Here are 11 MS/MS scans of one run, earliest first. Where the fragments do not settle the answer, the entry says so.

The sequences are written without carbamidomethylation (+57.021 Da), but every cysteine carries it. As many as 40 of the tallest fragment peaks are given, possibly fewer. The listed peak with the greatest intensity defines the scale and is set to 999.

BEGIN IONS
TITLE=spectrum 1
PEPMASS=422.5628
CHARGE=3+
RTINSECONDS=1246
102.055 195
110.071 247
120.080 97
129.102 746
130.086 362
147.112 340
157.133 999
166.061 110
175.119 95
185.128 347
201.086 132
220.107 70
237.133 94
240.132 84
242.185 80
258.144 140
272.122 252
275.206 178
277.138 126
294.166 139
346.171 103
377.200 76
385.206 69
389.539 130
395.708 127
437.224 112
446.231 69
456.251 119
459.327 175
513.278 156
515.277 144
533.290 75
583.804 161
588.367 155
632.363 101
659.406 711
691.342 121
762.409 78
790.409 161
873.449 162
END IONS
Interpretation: VHRPGWGVTEK
Confidence in the match: 99%
Modified residues: none | Calculated monoisotopic mass: 1264.6677 Da | Residues whose order the peaks leave open: P4-W6, T9-E10
What each peak is:
147.112 y1
377.200 y3
533.290 y5
873.449 y8
437.224 y8(2+)
515.277 y9(2+)
583.804 y10(2+)
389.539 y10(3+)
237.133 b2
790.409 b7
395.708 b7(2+)
129.102 y1-18
130.086 y1-17
258.144 y2-18
762.409 a7
102.055 immonium E
110.071 immonium H

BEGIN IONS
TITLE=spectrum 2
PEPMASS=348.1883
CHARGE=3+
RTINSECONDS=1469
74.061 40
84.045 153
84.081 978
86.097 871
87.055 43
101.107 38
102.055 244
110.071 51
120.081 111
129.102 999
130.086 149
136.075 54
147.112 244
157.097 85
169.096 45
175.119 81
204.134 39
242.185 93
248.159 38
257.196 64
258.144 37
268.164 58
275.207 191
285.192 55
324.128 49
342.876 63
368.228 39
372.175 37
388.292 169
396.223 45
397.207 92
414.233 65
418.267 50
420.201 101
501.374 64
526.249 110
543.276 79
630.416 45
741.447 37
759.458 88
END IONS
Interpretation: unknown

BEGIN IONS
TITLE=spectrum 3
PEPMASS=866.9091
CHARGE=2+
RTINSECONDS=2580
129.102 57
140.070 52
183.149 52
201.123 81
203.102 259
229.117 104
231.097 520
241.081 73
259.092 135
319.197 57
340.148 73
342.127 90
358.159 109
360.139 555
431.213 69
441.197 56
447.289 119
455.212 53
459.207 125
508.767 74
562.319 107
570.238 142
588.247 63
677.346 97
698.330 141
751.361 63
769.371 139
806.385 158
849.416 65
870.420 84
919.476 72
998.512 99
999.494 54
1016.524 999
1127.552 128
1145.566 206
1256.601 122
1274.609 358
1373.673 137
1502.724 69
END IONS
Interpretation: IEESEETYVITYEK
Confidence in the match: 60%
What each peak is:
1016.524 y8
508.767 y8(2+)
1145.566 y9
1274.609 y10
459.207 b4
588.247 b5
129.102 y1-18
998.512 y8-18
999.494 y8-17
1127.552 y9-18
1256.601 y10-18
441.197 b4-18
570.238 b5-18
431.213 a4
203.102 internal ET-28
231.097 internal ET
241.081 internal EE-18
259.092 internal EE
342.127 internal EET-18
360.139 internal EET

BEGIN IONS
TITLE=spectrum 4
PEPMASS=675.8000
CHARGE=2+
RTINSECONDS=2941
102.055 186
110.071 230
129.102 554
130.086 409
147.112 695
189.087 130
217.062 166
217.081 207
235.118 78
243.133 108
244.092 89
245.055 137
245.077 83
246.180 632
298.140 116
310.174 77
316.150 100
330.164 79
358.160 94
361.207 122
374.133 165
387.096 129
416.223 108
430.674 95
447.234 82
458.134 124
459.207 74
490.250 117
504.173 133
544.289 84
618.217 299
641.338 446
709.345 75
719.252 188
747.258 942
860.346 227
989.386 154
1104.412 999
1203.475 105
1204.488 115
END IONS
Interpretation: unassigned

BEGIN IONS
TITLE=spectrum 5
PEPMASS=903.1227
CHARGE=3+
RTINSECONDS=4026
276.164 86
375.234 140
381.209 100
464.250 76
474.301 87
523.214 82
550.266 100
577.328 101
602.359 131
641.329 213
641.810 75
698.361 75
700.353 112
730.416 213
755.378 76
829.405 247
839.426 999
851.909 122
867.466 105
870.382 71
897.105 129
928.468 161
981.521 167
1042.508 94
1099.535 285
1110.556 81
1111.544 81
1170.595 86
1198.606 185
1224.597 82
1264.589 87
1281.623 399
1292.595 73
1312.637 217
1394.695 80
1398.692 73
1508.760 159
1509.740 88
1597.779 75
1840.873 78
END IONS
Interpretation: unidentified

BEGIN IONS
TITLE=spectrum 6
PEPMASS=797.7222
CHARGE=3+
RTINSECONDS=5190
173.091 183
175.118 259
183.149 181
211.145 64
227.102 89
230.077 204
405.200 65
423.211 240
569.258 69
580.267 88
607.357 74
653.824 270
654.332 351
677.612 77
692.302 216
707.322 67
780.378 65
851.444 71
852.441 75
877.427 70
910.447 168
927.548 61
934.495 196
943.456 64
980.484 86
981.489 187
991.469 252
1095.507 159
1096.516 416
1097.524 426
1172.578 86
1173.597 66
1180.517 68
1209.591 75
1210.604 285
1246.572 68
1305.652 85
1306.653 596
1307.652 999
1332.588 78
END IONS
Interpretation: no reliable match

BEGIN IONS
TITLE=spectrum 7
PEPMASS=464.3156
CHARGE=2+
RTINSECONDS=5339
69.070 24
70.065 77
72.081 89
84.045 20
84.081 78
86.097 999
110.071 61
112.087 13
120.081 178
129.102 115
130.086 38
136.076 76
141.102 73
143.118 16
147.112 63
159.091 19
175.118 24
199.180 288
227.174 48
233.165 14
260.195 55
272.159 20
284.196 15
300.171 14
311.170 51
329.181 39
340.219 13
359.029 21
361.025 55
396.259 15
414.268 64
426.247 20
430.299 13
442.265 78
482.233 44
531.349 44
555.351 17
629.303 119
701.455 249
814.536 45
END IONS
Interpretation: IIGLTGIIK
Confidence in the match: 98%
Modified residues: none | Calculated monoisotopic mass: 926.6165 Da | Residues whose order the peaks leave open: none
What each peak is:
147.112 y1
260.195 y2
430.299 y4
531.349 y5
701.455 y7
814.536 y8
227.174 b2
284.196 b3
555.351 b6
129.102 y1-18
130.086 y1-17
199.180 a2
272.159 internal GLT
329.181 internal GLTG
84.081 immonium K-17
86.097 immonium L/I

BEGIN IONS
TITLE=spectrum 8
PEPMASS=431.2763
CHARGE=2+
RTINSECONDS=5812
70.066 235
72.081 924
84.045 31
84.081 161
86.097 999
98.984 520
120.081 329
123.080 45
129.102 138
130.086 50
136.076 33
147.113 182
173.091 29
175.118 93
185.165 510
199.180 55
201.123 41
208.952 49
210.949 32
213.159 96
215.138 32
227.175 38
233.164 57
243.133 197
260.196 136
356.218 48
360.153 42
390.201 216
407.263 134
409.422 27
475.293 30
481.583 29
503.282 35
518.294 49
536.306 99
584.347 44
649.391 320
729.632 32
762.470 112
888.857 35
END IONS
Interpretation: unassigned

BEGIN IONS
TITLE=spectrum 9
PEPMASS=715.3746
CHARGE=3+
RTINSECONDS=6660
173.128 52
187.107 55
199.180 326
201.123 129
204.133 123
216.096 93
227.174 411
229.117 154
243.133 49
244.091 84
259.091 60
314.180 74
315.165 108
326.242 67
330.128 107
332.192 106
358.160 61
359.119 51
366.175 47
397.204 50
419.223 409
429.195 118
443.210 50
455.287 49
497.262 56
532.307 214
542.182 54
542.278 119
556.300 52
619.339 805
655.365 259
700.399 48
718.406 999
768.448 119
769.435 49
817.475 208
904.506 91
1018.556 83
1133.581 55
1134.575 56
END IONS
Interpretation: no reliable match

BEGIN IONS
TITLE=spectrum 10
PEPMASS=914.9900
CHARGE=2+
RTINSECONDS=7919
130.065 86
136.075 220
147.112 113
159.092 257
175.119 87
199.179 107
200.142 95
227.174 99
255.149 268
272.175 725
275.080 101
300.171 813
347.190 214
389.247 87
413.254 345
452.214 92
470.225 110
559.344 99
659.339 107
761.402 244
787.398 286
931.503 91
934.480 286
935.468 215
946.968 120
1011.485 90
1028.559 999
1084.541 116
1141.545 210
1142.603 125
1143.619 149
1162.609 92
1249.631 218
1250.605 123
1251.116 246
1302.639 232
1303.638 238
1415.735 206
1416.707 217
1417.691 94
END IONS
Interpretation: no peptide assigned

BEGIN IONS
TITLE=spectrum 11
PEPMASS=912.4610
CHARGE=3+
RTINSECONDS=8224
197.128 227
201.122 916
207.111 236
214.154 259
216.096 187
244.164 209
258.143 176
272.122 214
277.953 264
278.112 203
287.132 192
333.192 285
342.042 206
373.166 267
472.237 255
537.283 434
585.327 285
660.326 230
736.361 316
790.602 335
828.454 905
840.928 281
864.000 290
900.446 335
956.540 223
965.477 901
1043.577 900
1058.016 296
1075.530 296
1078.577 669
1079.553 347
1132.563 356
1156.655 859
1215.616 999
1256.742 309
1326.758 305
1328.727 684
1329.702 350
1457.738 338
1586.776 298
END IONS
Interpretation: unidentified

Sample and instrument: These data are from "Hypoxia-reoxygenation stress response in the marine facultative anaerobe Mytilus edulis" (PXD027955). Sample from Mytilus edulis. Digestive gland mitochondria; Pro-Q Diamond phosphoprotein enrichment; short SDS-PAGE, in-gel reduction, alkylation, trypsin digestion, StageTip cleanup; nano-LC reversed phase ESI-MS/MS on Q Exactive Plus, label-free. Sample conditions: material: digestive gland mitochondria; extract: phosphoprotein enrichment; treatment: normoxic control. Digestion: trypsin.